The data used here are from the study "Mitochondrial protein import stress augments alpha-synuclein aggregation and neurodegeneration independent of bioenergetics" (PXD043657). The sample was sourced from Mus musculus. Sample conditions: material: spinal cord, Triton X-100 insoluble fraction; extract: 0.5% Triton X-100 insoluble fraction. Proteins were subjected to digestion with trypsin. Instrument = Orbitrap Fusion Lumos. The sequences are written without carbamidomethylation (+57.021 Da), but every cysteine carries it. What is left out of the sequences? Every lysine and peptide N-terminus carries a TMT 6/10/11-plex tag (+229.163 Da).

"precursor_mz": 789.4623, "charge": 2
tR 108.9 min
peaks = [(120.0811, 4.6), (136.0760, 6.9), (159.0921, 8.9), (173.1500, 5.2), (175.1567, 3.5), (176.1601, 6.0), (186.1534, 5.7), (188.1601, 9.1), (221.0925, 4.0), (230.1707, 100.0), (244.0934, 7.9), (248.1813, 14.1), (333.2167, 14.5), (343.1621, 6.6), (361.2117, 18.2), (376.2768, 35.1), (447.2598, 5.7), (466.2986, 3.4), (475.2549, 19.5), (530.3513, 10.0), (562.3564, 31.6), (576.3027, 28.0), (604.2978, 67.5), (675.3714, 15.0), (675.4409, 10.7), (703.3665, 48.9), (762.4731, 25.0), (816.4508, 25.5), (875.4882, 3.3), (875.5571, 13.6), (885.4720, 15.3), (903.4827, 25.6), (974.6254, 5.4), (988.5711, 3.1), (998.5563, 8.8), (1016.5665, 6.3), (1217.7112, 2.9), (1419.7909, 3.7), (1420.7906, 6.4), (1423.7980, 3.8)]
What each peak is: {"y1": 376.28, "y2": 562.36, "y3": 675.44, "y4": 762.47, "y5": 875.56, "y6": 974.63, "y8": 1217.71, "b1": 361.21, "b2": 475.25, "b3": 604.30, "b4": 703.37, "b5": 816.45, "b6": 903.48, "b7": 1016.57, "b6-H2O": 885.47, "b7-H2O": 998.56, "a1": 333.22, "a2": 447.26, "a3": 576.30, "a4": 675.37, "a6": 875.49, "a7": 988.57, "NE internal": 244.09, "NEV internal": 343.16, "imm. W": 159.09, "whole tag": 230.17}
Ranking:
1) MNEVISLWK (99%)
Modified residues: only the fixed ones | Calculated mass: 1576.9053 Da | Precursor mass error: +3.0 ppm | Bonds covered: 8 of 8 | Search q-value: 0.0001 | Species: Mus musculus | Observed mass: 1576.910 Da | Residues whose order the peaks leave open: none